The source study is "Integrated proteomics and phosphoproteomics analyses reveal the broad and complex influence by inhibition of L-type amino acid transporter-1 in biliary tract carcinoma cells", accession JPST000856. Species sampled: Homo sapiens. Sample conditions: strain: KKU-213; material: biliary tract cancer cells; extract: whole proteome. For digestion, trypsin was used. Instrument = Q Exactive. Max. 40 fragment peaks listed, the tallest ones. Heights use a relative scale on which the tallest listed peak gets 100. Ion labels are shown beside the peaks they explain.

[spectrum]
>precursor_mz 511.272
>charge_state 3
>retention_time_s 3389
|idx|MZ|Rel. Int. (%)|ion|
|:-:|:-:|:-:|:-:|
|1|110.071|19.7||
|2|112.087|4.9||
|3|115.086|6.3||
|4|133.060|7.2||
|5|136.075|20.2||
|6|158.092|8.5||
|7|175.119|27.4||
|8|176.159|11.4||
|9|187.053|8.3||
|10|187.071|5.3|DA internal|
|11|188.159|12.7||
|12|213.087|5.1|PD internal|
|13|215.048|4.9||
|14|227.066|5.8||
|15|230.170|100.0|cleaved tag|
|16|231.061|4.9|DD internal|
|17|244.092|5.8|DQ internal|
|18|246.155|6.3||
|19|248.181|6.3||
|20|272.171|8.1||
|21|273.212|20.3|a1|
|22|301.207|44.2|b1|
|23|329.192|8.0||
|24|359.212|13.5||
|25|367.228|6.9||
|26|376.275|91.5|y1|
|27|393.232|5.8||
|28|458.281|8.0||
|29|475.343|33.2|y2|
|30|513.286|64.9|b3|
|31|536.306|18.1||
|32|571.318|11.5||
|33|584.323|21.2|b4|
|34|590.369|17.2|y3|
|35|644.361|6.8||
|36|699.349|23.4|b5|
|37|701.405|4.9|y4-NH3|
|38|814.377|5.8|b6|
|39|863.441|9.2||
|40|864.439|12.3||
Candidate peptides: {"[TMT6plex]-APDADDQDVK[TMT6plex]": "99%"}
Modifications: a TMT 6/10/11-plex tag on the N-terminus and a TMT 6/10/11-plex tag on K10
Molecular formula: C59[13C]8H108N14[15N]2O24
Calculated mass: 1530.7931 Da
Cleavages seen: 8 of 9